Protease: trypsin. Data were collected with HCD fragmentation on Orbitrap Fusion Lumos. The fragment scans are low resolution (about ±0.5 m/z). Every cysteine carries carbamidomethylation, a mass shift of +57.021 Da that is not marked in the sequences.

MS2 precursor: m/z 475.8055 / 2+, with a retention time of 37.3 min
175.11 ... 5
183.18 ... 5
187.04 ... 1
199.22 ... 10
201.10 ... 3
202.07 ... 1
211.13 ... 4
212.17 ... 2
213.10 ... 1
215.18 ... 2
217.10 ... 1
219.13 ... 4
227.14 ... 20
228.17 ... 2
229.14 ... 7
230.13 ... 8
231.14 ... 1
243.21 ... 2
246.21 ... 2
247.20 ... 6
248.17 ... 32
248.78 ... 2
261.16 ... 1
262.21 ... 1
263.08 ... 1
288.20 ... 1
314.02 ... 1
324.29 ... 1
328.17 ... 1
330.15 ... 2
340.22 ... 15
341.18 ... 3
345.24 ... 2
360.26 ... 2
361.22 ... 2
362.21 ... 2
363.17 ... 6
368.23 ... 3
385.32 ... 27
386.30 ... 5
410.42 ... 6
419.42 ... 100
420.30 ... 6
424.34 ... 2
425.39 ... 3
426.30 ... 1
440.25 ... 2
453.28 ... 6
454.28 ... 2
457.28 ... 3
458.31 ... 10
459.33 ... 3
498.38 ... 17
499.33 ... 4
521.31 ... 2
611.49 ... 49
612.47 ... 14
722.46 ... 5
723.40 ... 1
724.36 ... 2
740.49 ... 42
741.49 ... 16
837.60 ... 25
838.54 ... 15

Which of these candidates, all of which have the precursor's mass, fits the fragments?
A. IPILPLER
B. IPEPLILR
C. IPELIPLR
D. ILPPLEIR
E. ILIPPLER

IPELIPLR (C). Matched b and y fragment ions: 7 for A, 8 for B, 11 for C, 9 for D and 8 for E.

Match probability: 99%
Ions assigned: 175.11 (y1), 183.18 (a2), 211.13 (b2), 340.22 (b3), 368.23 (y3-17), 385.32 (y3), 386.30 (y3 iso1), 419.42 (y7^2+), 425.39 (a4), 453.28 (b4), 498.38 (y4), 499.33 (y4 iso1), 611.49 (y5), 612.47 (y5 iso1), 722.46 (y6-18), 723.40 (y6-18 iso1), 740.49 (y6), 741.49 (y6 iso1), 837.60 (y7), 838.54 (y7 iso1)